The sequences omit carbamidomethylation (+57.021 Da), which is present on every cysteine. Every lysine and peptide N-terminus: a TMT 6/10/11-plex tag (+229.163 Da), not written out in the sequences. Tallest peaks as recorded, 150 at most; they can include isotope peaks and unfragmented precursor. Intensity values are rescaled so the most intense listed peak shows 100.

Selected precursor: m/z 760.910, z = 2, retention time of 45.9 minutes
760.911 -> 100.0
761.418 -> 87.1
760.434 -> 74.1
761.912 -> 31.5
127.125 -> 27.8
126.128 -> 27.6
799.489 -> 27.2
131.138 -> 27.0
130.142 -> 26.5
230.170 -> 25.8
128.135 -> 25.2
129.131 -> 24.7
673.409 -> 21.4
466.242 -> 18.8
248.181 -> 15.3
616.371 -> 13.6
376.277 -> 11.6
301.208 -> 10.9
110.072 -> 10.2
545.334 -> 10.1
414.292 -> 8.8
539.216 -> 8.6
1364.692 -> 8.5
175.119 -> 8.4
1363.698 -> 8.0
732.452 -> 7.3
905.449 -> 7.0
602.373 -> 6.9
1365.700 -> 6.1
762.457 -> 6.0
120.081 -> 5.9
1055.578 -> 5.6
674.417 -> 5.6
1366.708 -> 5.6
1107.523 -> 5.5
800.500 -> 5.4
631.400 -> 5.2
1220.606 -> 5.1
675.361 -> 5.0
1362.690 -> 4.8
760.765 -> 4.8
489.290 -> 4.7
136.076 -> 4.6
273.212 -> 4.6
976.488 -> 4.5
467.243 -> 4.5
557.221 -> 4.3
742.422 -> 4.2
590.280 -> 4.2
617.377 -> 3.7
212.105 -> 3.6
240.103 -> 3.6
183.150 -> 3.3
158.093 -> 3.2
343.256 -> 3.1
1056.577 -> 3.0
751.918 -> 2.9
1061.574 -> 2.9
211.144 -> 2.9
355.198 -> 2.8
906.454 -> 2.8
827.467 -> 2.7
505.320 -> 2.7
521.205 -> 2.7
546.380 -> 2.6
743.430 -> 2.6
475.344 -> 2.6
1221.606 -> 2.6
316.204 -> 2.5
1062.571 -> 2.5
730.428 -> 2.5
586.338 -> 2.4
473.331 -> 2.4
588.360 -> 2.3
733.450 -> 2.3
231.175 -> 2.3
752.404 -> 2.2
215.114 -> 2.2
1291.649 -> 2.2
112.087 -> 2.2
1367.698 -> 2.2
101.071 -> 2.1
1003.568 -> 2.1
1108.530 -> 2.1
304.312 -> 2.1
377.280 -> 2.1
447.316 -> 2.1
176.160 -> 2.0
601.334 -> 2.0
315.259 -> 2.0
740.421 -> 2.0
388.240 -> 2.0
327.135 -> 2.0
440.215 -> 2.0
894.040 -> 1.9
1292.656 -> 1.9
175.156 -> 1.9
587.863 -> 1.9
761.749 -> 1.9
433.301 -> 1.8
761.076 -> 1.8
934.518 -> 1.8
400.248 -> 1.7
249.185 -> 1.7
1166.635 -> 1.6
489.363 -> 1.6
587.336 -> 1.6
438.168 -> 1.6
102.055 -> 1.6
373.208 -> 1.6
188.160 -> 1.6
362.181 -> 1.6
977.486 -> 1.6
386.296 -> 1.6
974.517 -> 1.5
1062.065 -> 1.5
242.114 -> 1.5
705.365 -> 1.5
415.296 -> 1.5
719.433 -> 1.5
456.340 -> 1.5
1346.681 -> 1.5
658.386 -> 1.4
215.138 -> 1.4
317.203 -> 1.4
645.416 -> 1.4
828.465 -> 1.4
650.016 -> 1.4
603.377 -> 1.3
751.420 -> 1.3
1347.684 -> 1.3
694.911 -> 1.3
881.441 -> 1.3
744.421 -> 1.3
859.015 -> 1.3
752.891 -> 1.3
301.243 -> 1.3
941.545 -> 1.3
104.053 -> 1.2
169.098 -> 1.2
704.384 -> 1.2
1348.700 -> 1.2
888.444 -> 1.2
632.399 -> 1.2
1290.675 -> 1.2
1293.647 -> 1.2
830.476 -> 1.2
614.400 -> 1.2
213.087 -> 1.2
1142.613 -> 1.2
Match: ALMAPNLDSFGR (confidence 99%)
Calculated mass: 1519.8020 Da
Share of listed intensity explained: 54%
Backbone bonds with an ion: 8 of 11
Protein's organism: Rattus norvegicus
Peak identities: 760.911 p++, 761.418 p++ 13C, 127.125 tag reporter, 126.128 tag reporter, 131.138 tag reporter, 130.142 tag reporter, 230.170 tag ion, 128.135 tag reporter, 129.131 tag reporter, 466.242 y4+, 616.371 b4+, 301.208 b1+, 545.334 b3+, 414.292 b2+, 175.119 y1+, 905.449 y8+, 120.081 imm F, 1055.578 b8+, 1107.523 y10+, 1220.606 y11+, 273.212 a1+, 976.488 y9+, 467.243 y4+ 13C, 617.377 b4+ 13C, 158.093 y1-NH3+, 1056.577 b8+ 13C, 906.454 y8+ 13C, 827.467 b6+, 1221.606 y11+ 13C, 231.175 tag ion 13C, 752.404 p-NH3++, 215.114 y2-NH3+, 112.087 imm R-NH3, 1108.530 y10+ 13C, 440.215 int. PNLD, 362.181 y3-NH3+, 977.486 y9+ 13C, 386.296 a2+, 415.296 b2+ 13C, 828.465 b6+ 13C, 104.053 imm M, 1142.613 b9+

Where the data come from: Organism(s): Rattus norvegicus. Recorded for this sample: material: adenohypophysis; multiplexed conditions: negative control and GnRH (gonadorelin) treated. Digestion enzyme: trypsin. Fragment spectra were generated by HCD and measured on Q Exactive HF.